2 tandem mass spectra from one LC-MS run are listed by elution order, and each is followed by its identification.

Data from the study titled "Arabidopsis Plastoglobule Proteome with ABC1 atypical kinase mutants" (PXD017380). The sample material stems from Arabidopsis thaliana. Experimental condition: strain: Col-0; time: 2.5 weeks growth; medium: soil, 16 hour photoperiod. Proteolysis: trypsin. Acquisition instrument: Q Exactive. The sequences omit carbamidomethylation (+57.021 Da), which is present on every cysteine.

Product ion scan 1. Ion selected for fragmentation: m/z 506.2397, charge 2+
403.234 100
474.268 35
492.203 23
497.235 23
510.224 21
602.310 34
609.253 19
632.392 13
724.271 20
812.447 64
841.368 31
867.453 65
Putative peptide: GLDDIADIR with an aluminium ion in place of three protons (+23.958 Da); the site is not settled 0.90
Marked peaks: 403.234 = y3, 474.268 = y4, 841.368 = y7, 609.253 = b6, 724.271 = b7, 497.235 = parent-H2O++

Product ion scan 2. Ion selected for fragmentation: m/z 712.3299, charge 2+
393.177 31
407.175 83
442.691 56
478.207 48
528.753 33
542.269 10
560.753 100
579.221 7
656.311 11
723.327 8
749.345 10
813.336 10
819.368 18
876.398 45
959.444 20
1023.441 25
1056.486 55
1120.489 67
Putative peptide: FGVPM(ox)GYGGPHAAF 0.90
Marked peaks: 542.269 = y5, 656.311 = y7, 819.368 = y8, 876.398 = y9, 1023.441 = y10, 1120.489 = y11, 560.753 = y11++, 1056.486 = y11-CH4SO, 579.221 = int(PM(ox)GYGG)